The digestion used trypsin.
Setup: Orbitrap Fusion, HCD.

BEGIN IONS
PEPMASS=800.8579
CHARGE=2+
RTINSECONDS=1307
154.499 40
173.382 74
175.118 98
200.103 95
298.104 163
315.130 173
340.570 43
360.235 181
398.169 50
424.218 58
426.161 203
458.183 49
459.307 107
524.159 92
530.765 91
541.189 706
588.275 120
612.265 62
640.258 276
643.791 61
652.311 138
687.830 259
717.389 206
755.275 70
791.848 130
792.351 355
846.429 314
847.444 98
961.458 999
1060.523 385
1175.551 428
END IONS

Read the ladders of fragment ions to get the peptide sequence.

With m/z 800.8579 and charge 2+, the precursor has a neutral mass of 1599.701 Da.

y ions, from the C-terminus, starting at water plus a proton (19.018):
y1 175.118: +156.100 = R
y3 360.235: +185.117 = possibly G + K
y4 459.307: +99.072 = V
y6 717.389: +258.082 = maybe E + E
y7 846.429: +129.040 = E
y8 961.458: +115.029 = D
y9 1060.523: +99.065 = V
y10 1175.551: +115.028 = D
Delta mass, final y ion to intact peptide (MH+): 425.16 = residues left unassigned

We read the b series from the N-terminus, starting from a proton (1.007):
b? 298.104: +297.097 = possibly C(+57.02) + H
b? 426.161: +128.057 = Q
b? 541.189: +115.028 = D
b? 640.258: +99.069 = V
b? 755.275: +115.017 = D

Partial sequence: {297.097}QDVDE{258.082}V{185.117}R.

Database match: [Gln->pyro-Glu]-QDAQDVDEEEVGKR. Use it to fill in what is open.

- [Gln->pyro-Glu]-QDA: calculated 297.096, observed 297.097
- EE: calculated 258.085, observed 258.082
- GK: calculated 185.116, observed 185.117
Peptide mass: 1599.701 Da (calculated).

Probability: 0.99
Interpreted peaks: y1 (175.118) | internal AQ (200.103) | b3 (298.104) | internal DAQ (315.130) | y3 (360.235) | a4 (398.169) | b4 (426.161) | y4 (459.307) | b5-NH3 (524.159) | y9 2+ (530.765) | b5 (541.189) | y10 2+ (588.275) | a6 (612.265) | b6 (640.258) | y11-NH3 2+ (643.791) | y11 2+ (652.311) | y12 2+ (687.830) | y6 (717.389) | b7 (755.275) | p-H2O 2+ (791.848) | p-NH3 2+ (792.351) | y7 (846.429) | y8 (961.458) | y9 (1060.523) | y10 (1175.551)